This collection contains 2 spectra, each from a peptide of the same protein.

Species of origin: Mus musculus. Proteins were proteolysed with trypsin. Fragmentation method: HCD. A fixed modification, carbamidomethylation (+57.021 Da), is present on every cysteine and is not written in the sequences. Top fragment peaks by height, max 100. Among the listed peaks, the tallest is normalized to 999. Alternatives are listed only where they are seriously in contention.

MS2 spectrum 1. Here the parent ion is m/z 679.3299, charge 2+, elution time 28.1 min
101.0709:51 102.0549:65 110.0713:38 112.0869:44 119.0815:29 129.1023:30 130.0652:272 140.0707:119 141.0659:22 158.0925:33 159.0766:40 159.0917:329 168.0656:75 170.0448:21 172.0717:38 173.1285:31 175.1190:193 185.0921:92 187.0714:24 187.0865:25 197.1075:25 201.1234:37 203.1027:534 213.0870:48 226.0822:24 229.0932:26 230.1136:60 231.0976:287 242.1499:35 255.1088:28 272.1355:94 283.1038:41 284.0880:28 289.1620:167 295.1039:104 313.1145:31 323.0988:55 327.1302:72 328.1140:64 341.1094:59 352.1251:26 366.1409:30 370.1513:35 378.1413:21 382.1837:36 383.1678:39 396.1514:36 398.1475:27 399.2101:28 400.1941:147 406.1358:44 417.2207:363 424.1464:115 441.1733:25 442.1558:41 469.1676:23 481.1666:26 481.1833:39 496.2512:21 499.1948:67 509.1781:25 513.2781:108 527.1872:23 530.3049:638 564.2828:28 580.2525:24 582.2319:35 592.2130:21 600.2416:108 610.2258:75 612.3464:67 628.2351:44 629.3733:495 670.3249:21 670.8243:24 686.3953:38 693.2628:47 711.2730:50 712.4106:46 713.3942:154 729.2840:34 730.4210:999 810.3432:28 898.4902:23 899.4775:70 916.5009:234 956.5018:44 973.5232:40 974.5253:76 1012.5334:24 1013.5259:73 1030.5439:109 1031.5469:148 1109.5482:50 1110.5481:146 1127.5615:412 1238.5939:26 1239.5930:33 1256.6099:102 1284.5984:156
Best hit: TEN(-nh3)GGWTVIQNR
P(correct): 90%
Fragment matches: immonium Q (101.0709), immonium E (102.0549), immonium R-NH3 (112.0869), y1-NH3 (158.0925), immonium W (159.0917), TV-CO internal (173.1285), y1 (175.1190), TV internal (201.1234), a2 (203.1027), b2-H2O (213.0870), b2 (231.0976), IQ internal (242.1499), y2-NH3 (272.1355), EN(-nh3)G internal (284.0880), y2 (289.1620), b3 (328.1140), EN(-nh3)GG internal (341.1094), N(-nh3)GGW internal (398.1475), y3-H2O (399.2101), y3-NH3 (400.1941), y3 (417.2207), b5-H2O (424.1464), b5 (442.1558), y4-NH3 (513.2781), y4 (530.3049), y10++ (564.2828), a6 (600.2416), b6-H2O (610.2258), y5-NH3 (612.3464), b6 (628.2351), y5 (629.3733), prec-H2O++ (670.3249), prec-H2O++ 13C (670.8243), b7-H2O (711.2730), y6-H2O (712.4106), y6-NH3 (713.3942), b7 (729.2840), y6 (730.4210), b8-H2O (810.3432), y7-H2O (898.4902), y7-NH3 (899.4775), y7 (916.5009), y8-NH3 (956.5018), y8 (973.5232), y9-H2O (1012.5334), y9-NH3 (1013.5259), y9 (1030.5439), y10-H2O (1109.5482), y10 (1127.5615), y11-H2O (1238.5939), y11-H2O 13C (1239.5930), y11 (1256.6099)

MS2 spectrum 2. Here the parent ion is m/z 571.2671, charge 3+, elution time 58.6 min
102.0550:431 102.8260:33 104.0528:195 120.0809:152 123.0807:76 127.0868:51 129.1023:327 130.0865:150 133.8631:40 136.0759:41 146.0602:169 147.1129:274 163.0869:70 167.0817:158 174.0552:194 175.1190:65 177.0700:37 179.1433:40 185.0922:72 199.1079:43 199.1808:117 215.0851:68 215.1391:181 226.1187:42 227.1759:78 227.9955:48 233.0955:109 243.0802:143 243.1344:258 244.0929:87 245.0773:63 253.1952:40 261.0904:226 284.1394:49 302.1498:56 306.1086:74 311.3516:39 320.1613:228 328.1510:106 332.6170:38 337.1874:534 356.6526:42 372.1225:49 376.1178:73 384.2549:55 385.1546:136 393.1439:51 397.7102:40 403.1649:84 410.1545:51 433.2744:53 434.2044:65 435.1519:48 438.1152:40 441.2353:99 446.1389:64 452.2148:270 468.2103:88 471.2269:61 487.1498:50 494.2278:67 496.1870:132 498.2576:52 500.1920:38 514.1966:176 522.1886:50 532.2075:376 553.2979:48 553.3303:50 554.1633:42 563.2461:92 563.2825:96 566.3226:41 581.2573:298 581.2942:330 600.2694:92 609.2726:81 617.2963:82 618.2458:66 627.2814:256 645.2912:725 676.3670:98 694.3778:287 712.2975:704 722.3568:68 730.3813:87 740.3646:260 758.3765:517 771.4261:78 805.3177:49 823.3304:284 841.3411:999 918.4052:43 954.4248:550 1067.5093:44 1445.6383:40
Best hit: M(ox)GPTELLIEMEDW(kyn)K
P(correct): 85%
Fragment matches: immonium E (102.0550), immonium M (104.0528), y1-H2O (129.1023), y1-NH3 (130.0865), y1 (147.1129), a2 (177.0700), PT internal (199.1079), LL-CO internal (199.1808), EL-CO internal (215.1391), LL internal (227.1759), EM-CO internal (233.0955), EM-H2O internal (243.0802), EL internal (243.1344), ED internal (245.0773), EM internal (261.0904), DW(kyn) internal (306.1086), y2-NH3 (320.1613), PTE internal (328.1510), y2 (337.1874), y5++ (356.6526), MED internal (376.1178), b4-H2O (385.1546), b4 (403.1649), y3-H2O (434.2044), EDW(kyn) internal (435.1519), PTEL internal (441.2353), y3 (452.2148), b5-CH4SO (468.2103), b5-H2O (514.1966), b5 (532.2075), y4-H2O (563.2461), y4 (581.2573), b6-CH4SO (581.2942), a6 (617.2963), b6-H2O (627.2814), b6 (645.2912), b7-CH4SO (694.3778), y5 (712.2975), a7 (730.3813), b7-H2O (740.3646), b7 (758.3765), y6-H2O (823.3304), y6 (841.3411), y7 (954.4248), y8 (1067.5093)

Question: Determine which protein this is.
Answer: Fibrinogen beta chain (Fgb, Q8K0E8).

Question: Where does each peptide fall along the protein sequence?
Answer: TENGGWTVIQNR (264-275), MGPTELLIEMEDWK (325-338).

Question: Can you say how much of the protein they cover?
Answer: 26 of 481 residues (5%).